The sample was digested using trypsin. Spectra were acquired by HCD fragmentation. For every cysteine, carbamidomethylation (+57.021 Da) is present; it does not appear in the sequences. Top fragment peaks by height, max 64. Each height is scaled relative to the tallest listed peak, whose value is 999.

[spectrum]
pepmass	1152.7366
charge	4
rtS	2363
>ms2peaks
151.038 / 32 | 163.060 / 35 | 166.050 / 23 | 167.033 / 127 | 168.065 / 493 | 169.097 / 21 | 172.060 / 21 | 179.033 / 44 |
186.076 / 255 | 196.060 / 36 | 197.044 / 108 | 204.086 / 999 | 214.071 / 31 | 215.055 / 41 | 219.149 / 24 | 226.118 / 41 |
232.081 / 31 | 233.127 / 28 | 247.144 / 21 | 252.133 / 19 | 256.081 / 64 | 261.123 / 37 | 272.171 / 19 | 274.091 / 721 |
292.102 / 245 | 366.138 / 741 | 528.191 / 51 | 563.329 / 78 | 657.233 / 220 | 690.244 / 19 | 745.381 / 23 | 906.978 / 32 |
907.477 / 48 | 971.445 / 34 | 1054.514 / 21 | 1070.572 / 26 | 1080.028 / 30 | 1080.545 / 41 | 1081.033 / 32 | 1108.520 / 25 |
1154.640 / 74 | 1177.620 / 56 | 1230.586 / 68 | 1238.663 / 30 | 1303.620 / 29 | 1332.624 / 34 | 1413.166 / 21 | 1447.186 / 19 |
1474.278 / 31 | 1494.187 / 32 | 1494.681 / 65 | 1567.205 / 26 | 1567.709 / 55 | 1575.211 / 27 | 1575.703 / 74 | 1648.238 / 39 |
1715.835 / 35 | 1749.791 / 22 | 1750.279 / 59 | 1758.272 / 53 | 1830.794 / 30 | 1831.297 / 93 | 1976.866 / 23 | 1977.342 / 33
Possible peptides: none found
Precursor neutral mass: 4606.917 Da